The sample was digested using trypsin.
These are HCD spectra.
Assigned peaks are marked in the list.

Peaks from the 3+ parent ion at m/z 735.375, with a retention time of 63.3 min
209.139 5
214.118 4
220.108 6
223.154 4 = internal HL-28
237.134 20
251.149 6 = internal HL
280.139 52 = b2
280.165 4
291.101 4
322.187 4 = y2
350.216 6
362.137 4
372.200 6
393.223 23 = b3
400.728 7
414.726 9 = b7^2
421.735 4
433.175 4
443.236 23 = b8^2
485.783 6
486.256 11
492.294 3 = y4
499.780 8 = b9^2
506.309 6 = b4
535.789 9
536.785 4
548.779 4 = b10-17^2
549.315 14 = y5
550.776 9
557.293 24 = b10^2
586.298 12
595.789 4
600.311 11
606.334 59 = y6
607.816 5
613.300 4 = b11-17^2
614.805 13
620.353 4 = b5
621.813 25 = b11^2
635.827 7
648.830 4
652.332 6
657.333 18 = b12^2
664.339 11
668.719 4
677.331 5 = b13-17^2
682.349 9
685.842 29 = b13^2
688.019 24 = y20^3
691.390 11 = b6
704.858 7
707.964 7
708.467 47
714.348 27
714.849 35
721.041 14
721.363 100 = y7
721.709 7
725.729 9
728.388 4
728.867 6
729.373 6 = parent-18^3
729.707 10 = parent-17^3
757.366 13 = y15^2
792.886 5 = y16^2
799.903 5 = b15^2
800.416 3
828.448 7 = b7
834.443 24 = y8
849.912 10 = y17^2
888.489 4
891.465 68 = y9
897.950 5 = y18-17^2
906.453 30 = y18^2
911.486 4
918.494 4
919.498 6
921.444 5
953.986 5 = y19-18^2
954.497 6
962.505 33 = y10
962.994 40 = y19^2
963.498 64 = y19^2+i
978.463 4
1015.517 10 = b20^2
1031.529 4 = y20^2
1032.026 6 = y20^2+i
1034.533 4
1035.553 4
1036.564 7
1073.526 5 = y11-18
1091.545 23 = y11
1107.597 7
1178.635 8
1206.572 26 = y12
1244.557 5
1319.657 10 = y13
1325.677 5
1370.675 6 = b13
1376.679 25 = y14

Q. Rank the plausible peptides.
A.
1. [Carbamyl]-VHLLNAHGLDEAGIDGGGIFR (confidence 0.99)